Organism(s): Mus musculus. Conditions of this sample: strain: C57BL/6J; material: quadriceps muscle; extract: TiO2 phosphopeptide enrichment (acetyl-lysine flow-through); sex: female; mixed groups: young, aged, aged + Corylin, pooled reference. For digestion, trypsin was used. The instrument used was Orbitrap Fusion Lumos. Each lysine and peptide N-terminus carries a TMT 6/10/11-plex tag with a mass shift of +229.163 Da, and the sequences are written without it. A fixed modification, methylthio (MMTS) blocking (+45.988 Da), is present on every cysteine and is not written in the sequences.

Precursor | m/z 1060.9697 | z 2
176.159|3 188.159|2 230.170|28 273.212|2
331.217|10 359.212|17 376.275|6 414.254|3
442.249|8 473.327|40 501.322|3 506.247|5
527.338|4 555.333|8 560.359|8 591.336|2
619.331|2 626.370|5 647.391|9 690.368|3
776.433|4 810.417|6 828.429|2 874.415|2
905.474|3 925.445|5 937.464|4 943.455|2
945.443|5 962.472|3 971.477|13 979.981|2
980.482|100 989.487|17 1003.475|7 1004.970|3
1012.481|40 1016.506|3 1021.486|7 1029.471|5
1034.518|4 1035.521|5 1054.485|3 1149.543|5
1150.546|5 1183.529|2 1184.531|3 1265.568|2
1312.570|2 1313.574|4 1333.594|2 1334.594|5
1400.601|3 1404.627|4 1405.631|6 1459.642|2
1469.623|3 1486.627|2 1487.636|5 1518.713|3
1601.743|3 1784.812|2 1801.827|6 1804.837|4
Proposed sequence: EM[Oxidation]LAS[Phospho]DDEEESSPK
Confidence: 99%
Modifications: oxidation on M2 and phosphorylation on S5 | Chemical formula: C78[13C]8H140N17[15N]2O38PS | Precursor mass error: -1.2 ppm | Matched intensity: 40% | Protein match: Nexilin (Nexn, Q7TPW1) | Position in protein: 12-25 | Organism: Mus musculus | Order not shown by the fragments: S5-D6
Annotated peaks: 230.170 is tag ion, 331.217 is a1, 359.212 is b1, 376.275 is y1, 442.249 is b2-CH4SO, 473.327 is y2, 506.247 is b2, 555.333 is b3-CH4SO, 560.359 is y3, 591.336 is a3, 619.331 is b3, 626.370 is b4-CH4SO, 647.391 is y4, 690.368 is b4, 776.433 is y5, 874.415 is b6-H3PO4, 905.474 is y6, 1016.506 is y7-H2O, 1034.518 is y7, 1035.521 is y7 M+1, 1149.543 is y8, 1150.546 is y8 M+1, 1333.594 is y10-H3PO4, 1404.627 is y11-H3PO4, 1405.631 is y11-H3PO4 M+1